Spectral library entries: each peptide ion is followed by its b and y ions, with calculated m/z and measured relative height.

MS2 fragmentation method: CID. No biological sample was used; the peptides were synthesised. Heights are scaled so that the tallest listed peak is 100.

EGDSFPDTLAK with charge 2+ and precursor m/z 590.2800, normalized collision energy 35
Ion at 644.3614, int. 100 "y6"
Ion at 791.4298, int. 12 "y7"
Ion at 536.1987, int. 8 "b5"
Ion at 878.4618, int. 4 "y8"
Ion at 547.3086, int. 3 "y5"
Ion at 432.2816, int. 2 "y4"
Ion at 389.1303, int. 2 "b4"
Ion at 218.1499, int. 2 "y2"
Ion at 331.2340, int. 1 "y3"
Ion at 993.4888, int. 1 "y9"
Ion at 302.0983, int. 1 "b3"
Ion at 1033.4473, int. 1 "b10"
Ion at 396.2185, int. 1 "y7^2"
Ion at 962.4102, int. 1 "b9"
Ion at 748.2784, int. 1 "b7"
Ion at 497.2480, int. 1 "y9^2"
Ion at 439.7346, int. 1 "y8^2"
Ion at 1050.5103, int. 1 "y10"
Ion at 322.6843, int. 1 "y6^2"
Ion at 849.3261, int. 1 "b8"
Ion at 633.2515, int. 1 "b6"
Ion at 187.0713, int. 1 "b2"
Ion at 274.1579, int. 1 "y5^2"

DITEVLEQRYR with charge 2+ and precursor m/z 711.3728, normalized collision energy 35
Ion at 653.8593, int. 100 "y10^2"
Ion at 622.3420, int. 23 "y4"
Ion at 482.2722, int. 20 "y7^2"
Ion at 597.3173, int. 10 "y9^2"
Ion at 558.2770, int. 7 "b5"
Ion at 1247.6266, int. 7 "b10"
Ion at 1084.5634, int. 6 "b9"
Ion at 459.2086, int. 5 "b4"
Ion at 864.4686, int. 5 "y6"
Ion at 338.1823, int. 5 "y2"
Ion at 330.1660, int. 4 "b3"
Ion at 671.3610, int. 3 "b6"
Ion at 751.3846, int. 3 "y5"
Ion at 546.7935, int. 2 "y8^2"
Ion at 800.4036, int. 2 "b7"
Ion at 229.1183, int. 2 "b2"
Ion at 963.5370, int. 1 "y7"
Ion at 432.7379, int. 1 "y6^2"
Ion at 494.2834, int. 1 "y3"
Ion at 1193.6273, int. 1 "y9"
Ion at 1092.5796, int. 1 "y8"
Ion at 624.3170, int. 1 "b10^2"
Ion at 928.4622, int. 1 "b8"
Ion at 542.7853, int. 1 "b9^2"
Ion at 376.1959, int. 1 "y5^2"

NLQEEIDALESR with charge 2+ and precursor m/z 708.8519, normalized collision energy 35
Ion at 690.3417, int. 100 "y6"
Ion at 1061.5110, int. 98 "y9"
Ion at 391.1936, int. 63 "y3"
Ion at 932.4683, int. 57 "y8"
Ion at 595.2884, int. 55 "y10^2"
Ion at 1189.5696, int. 54 "y10"
Ion at 803.4258, int. 53 "y7"
Ion at 1026.5103, int. 43 "b9"
Ion at 504.2776, int. 37 "y4"
Ion at 575.3148, int. 32 "y5"
Ion at 614.2780, int. 30 "b5"
Ion at 356.1928, int. 27 "b3"
Ion at 727.3621, int. 26 "b6"
Ion at 262.1510, int. 23 "y2"
Ion at 485.2354, int. 21 "b4"
Ion at 1155.5529, int. 21 "b10"
Ion at 842.3890, int. 19 "b7"
Ion at 913.4261, int. 16 "b8"
Ion at 651.8304, int. 16 "y11^2"
Ion at 228.1343, int. 8 "b2"
Ion at 1242.5848, int. 4 "b11"
Ion at 466.7378, int. 1 "y8^2"
Ion at 531.2591, int. 1 "y9^2"
Ion at 1302.6536, int. 1 "y11"
Ion at 402.2165, int. 1 "y7^2"

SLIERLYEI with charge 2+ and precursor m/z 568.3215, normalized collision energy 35
Ion at 502.7742, int. 100 "b8^2"
Ion at 875.4985, int. 73 "b7"
Ion at 1004.5411, int. 53 "b8"
Ion at 935.5197, int. 32 "y7"
Ion at 712.4352, int. 32 "b6"
Ion at 468.2635, int. 25 "y7^2"
Ion at 424.2078, int. 23 "y3"
Ion at 822.4356, int. 19 "y6"
Ion at 261.1445, int. 15 "y2"
Ion at 201.1234, int. 11 "b2"
Ion at 599.3511, int. 9 "b5"
Ion at 693.3930, int. 7 "y5"
Ion at 537.2919, int. 7 "y4"
Ion at 438.2529, int. 7 "b7^2"
Ion at 314.2074, int. 6 "b3"
Ion at 443.2500, int. 3 "b4"
Ion at 524.8055, int. 2 "y8^2"
Ion at 300.1792, int. 1 "b5^2"
Ion at 1048.6038, int. 1 "y8"

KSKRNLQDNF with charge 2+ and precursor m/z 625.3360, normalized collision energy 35
Ion at 485.7751, int. 100 "b8^2"
Ion at 542.7965, int. 47 "b9^2"
Ion at 561.2885, int. 35 "y9^2"
Ion at 970.5428, int. 21 "b8"
Ion at 855.5159, int. 17 "b7"
Ion at 727.4573, int. 15 "b6"
Ion at 1121.5698, int. 12 "y9"
Ion at 428.2616, int. 9 "b7^2"
Ion at 517.7725, int. 9 "y8^2"
Ion at 280.1292, int. 7 "y2"
Ion at 500.3304, int. 7 "b4"
Ion at 906.4428, int. 5 "y7"
Ion at 523.2147, int. 4 "y4"
Ion at 614.3733, int. 3 "b5"
Ion at 1034.5377, int. 3 "y8"
Ion at 750.3417, int. 2 "y6"
Ion at 395.1561, int. 2 "y3"
Ion at 344.2292, int. 1 "b3"
Ion at 216.1343, int. 1 "b2"
Ion at 364.2323, int. 1 "b6^2"
Ion at 636.2988, int. 1 "y5"

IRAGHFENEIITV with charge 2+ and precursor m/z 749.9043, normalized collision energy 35
Ion at 640.8409, int. 100 "b11^2"
Ion at 691.3647, int. 67 "b12^2"
Ion at 584.2989, int. 48 "b10^2"
Ion at 527.7569, int. 12 "b9^2"
Ion at 682.3784, int. 11 "b6"
Ion at 1167.5906, int. 11 "b10"
Ion at 1280.6746, int. 7 "b11"
Ion at 1054.5065, int. 3 "b9"
Ion at 535.3099, int. 2 "b5"
Ion at 811.4210, int. 2 "b7"
Ion at 925.4639, int. 1 "b8"
Ion at 615.3117, int. 1 "y11^2"
Ion at 332.2180, int. 1 "y3"
Ion at 1229.6161, int. 1 "y11"
Ion at 219.1339, int. 1 "y2"
Ion at 688.3876, int. 1 "y6"
Ion at 270.1924, int. 1 "b2"
Ion at 574.3447, int. 1 "y5"
Ion at 445.3021, int. 1 "y4"
Ion at 964.4986, int. 1 "y8"
Ion at 398.2510, int. 1 "b4"
Ion at 817.4302, int. 1 "y7"
Ion at 463.2356, int. 1 "b8^2"
Ion at 341.2296, int. 1 "b3"
Ion at 551.2824, int. 1 "y9^2"
Ion at 1101.5575, int. 1 "y9"
Ion at 406.2141, int. 1 "b7^2"
Ion at 1381.7223, int. 1 "b12"
Ion at 1158.5790, int. 1 "y10"

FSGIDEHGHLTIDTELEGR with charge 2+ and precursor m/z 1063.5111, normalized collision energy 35
Ion at 704.3574, int. 100 "y6"
Ion at 1340.6804, int. 93 "y12"
Ion at 1033.5160, int. 81 "y9"
Ion at 1422.6648, int. 66 "b13"
Ion at 1146.6001, int. 57 "y10"
Ion at 1283.6591, int. 44 "y11"
Ion at 819.3843, int. 43 "y7"
Ion at 786.3417, int. 43 "b7"
Ion at 1093.5061, int. 39 "b10"
Ion at 980.4221, int. 33 "b9"
Ion at 803.8947, int. 32 "y14^2"
Ion at 1477.7394, int. 30 "y13"
Ion at 932.4683, int. 26 "y8"
Ion at 843.3632, int. 19 "b8"
Ion at 474.2671, int. 16 "y4"
Ion at 1307.6378, int. 16 "b12"
Ion at 739.3734, int. 14 "y13^2"
Ion at 1894.8817, int. 14 "b17"
Ion at 989.9769, int. 14 "y18^2"
Ion at 1652.7551, int. 9 "b15"
Ion at 1606.7820, int. 8 "y14"
Ion at 1194.5538, int. 6 "b11"
Ion at 1721.8090, int. 6 "y15"
Ion at 603.3097, int. 6 "y5"
Ion at 917.9501, int. 5 "y16^2"
Ion at 1765.8391, int. 4 "b16"
Ion at 670.8439, int. 4 "y12^2"
Ion at 642.3331, int. 4 "y11^2"
Ion at 826.8812, int. 3 "b15^2"
Ion at 520.2402, int. 3 "b5"
Ion at 361.1830, int. 3 "y3"
Ion at 1951.9032, int. 2 "b18"
Ion at 1523.7125, int. 2 "b14"
Ion at 649.2828, int. 2 "b6"
Ion at 976.4553, int. 1 "b18^2"
Ion at 883.4232, int. 1 "b16^2"
Ion at 547.2567, int. 1 "b10^2"
Ion at 762.3599, int. 1 "b14^2"
Ion at 654.3226, int. 1 "b12^2"
Ion at 597.7805, int. 1 "b11^2"
Ion at 405.2133, int. 1 "b4"
Ion at 711.8361, int. 1 "b13^2"
Ion at 517.2617, int. 1 "y9^2"
Ion at 573.8037, int. 1 "y10^2"
Ion at 490.7147, int. 1 "b9^2"
Ion at 1891.9144, int. 1 "y17"

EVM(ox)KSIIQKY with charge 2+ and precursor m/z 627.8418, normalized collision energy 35
Ion at 513.7863, int. 100 "y8^2"
Ion at 1073.6023, int. 37 "b9"
Ion at 1026.5652, int. 24 "y8"
Ion at 182.0812, int. 23 "y1"
Ion at 879.5298, int. 20 "y7"
Ion at 504.2487, int. 18 "b4"
Ion at 229.1183, int. 16 "b2"
Ion at 376.1537, int. 12 "b3"
Ion at 376.2211, int. 12 "y6^2"
Ion at 591.2807, int. 10 "b5"
Ion at 473.2573, int. 7 "b8^2"
Ion at 563.3204, int. 6 "y9^2"
Ion at 440.2686, int. 6 "y7^2"
Ion at 817.4488, int. 5 "b7"
Ion at 945.5074, int. 4 "b8"
Ion at 409.2280, int. 3 "b7^2"
Ion at 296.1440, int. 3 "b5^2"
Ion at 310.1761, int. 3 "y2"
Ion at 438.2347, int. 3 "y3"
Ion at 551.3188, int. 3 "y4"
Ion at 664.4028, int. 2 "y5"
Ion at 704.3647, int. 2 "b6"
Ion at 1125.6337, int. 1 "y9"

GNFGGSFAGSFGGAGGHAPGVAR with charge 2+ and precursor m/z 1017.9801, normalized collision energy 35
Ion at 499.2987, int. 100 "y5"
Ion at 1536.6615, int. 87 "b18"
Ion at 1297.6396, int. 69 "y15"
Ion at 570.3358, int. 41 "y6"
Ion at 1006.5177, int. 41 "y12"
Ion at 821.4377, int. 40 "y9"
Ion at 932.4479, int. 37 "y21^2"
Ion at 1368.6768, int. 36 "y16"
Ion at 1465.6244, int. 34 "b17"
Ion at 858.9137, int. 29 "y20^2"
Ion at 1153.5861, int. 29 "y13"
Ion at 1240.6182, int. 23 "y14"
Ion at 949.4962, int. 21 "y11"
Ion at 707.3947, int. 17 "y7"
Ion at 892.4748, int. 16 "y10"
Ion at 764.4162, int. 15 "y8"
Ion at 830.4030, int. 13 "y19^2"
Ion at 758.3762, int. 11 "y17^2"
Ion at 1860.8412, int. 10 "b22"
Ion at 1515.7451, int. 9 "y17"
Ion at 1789.8041, int. 8 "b21"
Ion at 684.8420, int. 7 "y16^2"
Ion at 801.8922, int. 7 "y18^2"
Ion at 989.4694, int. 6 "y22^2"
Ion at 649.3234, int. 5 "y15^2"
Ion at 738.3206, int. 5 "b8"
Ion at 402.2459, int. 4 "y4"
Ion at 882.3741, int. 3 "b10"
Ion at 1214.5225, int. 3 "b14"
Ion at 1143.4854, int. 3 "b13"
Ion at 577.2967, int. 3 "y13^2"
Ion at 1716.8201, int. 3 "y20"
Ion at 1659.7986, int. 3 "y19"
Ion at 795.3420, int. 2 "b9"
Ion at 1328.5654, int. 2 "b16"
Ion at 1633.7142, int. 2 "b19"
Ion at 667.2834, int. 2 "b7"
Ion at 433.1830, int. 2 "b5"
Ion at 345.2245, int. 2 "y3"
Ion at 1086.4640, int. 2 "b12"
Ion at 895.4057, int. 2 "b21^2"
Ion at 1602.7772, int. 2 "y18"
Ion at 520.2150, int. 2 "b6"
Ion at 376.1616, int. 1 "b4"
Ion at 1271.5439, int. 1 "b15"
Ion at 733.3158, int. 1 "b17^2"
Ion at 1029.4425, int. 1 "b11"
Ion at 1690.7357, int. 1 "b20"
Ion at 817.3608, int. 1 "b19^2"
Ion at 475.2518, int. 1 "y11^2"
Ion at 620.8127, int. 1 "y14^2"
Ion at 319.1401, int. 1 "b3"
Ion at 1863.8885, int. 1 "y21"